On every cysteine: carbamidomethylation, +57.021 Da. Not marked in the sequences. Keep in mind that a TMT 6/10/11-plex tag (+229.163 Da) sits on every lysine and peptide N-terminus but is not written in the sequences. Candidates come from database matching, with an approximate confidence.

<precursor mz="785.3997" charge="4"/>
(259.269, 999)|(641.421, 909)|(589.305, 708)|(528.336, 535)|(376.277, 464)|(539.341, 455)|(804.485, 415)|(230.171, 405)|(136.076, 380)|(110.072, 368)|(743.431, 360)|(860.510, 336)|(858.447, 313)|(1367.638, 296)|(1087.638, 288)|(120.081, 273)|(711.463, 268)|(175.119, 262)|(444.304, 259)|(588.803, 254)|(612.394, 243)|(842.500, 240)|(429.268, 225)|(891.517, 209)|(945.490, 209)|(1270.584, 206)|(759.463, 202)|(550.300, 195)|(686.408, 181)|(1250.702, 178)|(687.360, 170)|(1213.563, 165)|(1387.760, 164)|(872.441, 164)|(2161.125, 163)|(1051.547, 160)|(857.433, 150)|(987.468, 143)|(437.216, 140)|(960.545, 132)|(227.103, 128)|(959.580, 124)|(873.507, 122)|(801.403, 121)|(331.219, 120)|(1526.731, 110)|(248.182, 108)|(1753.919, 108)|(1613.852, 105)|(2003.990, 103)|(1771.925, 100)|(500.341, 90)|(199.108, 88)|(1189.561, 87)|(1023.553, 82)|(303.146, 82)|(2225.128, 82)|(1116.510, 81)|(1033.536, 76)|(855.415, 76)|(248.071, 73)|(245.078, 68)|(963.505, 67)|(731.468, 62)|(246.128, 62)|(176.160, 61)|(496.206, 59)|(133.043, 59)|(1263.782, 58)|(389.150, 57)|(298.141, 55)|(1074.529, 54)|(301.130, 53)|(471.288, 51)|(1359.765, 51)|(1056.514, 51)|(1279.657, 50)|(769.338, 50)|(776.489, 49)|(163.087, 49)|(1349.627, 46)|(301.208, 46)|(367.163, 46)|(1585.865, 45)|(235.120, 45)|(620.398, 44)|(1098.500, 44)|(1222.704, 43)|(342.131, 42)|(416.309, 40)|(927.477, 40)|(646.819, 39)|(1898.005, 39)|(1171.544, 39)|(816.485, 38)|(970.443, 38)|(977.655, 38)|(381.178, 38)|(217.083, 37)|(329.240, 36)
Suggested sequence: TLPAFTVQYHPEASPGPEDANHLFDR (90%)
Mods: only the fixed ones | Theoretical neutral mass: 3137.5410 Da | Precursor mass error: +9.1 ppm | Cleavages seen: 21 of 25 | Source protein: Carbamoyl phosphate synthase pyrimidine-specific small chain (pyrAA, P25993) | Residues: 320-345 | Species: Bacillus subtilis | Residues the ladder does not order: P3-A4, P11-E12, A13-S14, F24-D25
Labelled peaks: 110.072 is immonium H; 120.081 is immonium F; 136.076 is immonium Y; 175.119 is y1; 230.171 is whole tag; 298.141 is int. PEA; 331.219 is b1; 342.131 is int. PED; 381.178 is int. PGPE; 416.309 is a2; 437.216 is y3; 444.304 is b2; 496.206 is int. PGPED; 550.300 is y4; 612.394 is b4; 687.360 is y5; 731.468 is a5; 759.463 is b5; 801.403 is y6; 842.500 is b6-H2O; 855.415 is y7-NH3; 860.510 is b6; 872.441 is y7; 959.580 is b7; 963.505 is b16++; 970.443 is y8-NH3; 987.468 is y8; 1087.638 is b8; 1098.500 is y9-H2O; 1116.510 is y9; 1213.563 is y10; 1222.704 is a9; 1250.702 is b9; 1270.584 is y11; 1349.627 is y12-H2O; 1359.765 is a10; 1367.638 is y12; 1387.760 is b10; 1585.865 is a12; 1613.852 is b12; 1753.919 is b14-H2O; 1771.925 is b14

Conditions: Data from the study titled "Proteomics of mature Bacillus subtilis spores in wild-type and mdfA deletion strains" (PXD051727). Sample origin: Bacillus subtilis PY79. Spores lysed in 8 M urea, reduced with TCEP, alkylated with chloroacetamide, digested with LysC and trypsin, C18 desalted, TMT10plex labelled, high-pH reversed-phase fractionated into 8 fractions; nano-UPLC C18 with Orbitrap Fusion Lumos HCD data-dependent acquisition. Sample details: strain: PY79; material: mature spores; extract: high pH reversed-phase peptide fraction; fraction: 4. Protease: trypsin.